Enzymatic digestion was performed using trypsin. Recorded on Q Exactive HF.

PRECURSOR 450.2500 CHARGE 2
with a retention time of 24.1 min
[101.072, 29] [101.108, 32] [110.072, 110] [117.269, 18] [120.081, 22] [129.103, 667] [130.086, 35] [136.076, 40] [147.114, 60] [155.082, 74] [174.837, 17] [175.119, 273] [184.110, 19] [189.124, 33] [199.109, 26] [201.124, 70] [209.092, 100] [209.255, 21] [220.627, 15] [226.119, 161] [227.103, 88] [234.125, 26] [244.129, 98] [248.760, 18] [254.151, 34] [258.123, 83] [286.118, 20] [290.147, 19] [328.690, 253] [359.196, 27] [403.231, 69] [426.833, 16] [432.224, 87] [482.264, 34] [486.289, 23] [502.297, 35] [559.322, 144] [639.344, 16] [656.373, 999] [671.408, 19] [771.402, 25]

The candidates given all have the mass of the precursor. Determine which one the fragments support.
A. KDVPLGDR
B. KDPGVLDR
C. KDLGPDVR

Candidate B. Matched b and y ions: 7 for A, 9 for B and 5 for C.

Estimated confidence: 0.99
Peaks accounted for: 175.119 = y1, 290.147 = y2, 403.231 = y3, 502.297 = y4, 559.322 = y5, 656.373 = y6, 328.690 = y6++, 771.402 = y7, 244.129 = b2, 639.344 = y6-NH3, 226.119 = b2-H2O, 227.103 = b2-NH3, 101.108 = a1, 155.082 = internal-PG, 254.151 = internal-PGV, 482.264 = internal-PGVLD